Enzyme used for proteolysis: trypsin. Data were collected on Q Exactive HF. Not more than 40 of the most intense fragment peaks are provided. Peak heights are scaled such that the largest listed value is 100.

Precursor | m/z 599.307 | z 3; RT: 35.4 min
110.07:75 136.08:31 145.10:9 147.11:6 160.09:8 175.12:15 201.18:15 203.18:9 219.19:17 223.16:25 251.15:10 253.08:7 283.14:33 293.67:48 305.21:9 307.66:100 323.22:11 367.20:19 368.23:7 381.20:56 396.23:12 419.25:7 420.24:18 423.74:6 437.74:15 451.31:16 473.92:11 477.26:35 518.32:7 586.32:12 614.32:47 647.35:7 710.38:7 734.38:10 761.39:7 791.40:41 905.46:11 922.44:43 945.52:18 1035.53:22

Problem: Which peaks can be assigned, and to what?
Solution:
m/z 175.12: y1
m/z 647.35: y6
m/z 734.38: y7
m/z 791.40: y8
m/z 922.44: y9
m/z 1035.53: y10
m/z 420.24: b1
m/z 477.26: b2
m/z 614.32: b3
m/z 307.66: b3^2
m/z 761.39: b4
m/z 381.20: b4^2
m/z 437.74: b5^2
m/z 586.32: a3
m/z 110.07: immonium H
m/z 305.21: cleaved tag

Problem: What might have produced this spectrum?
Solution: [+304.2054]-DGHFLMGSSNLTGR (prob. 99%)

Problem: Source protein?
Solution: Myosin heavy chain type 1 (C7M84_008946, A0A423T857), residues 40 to 53.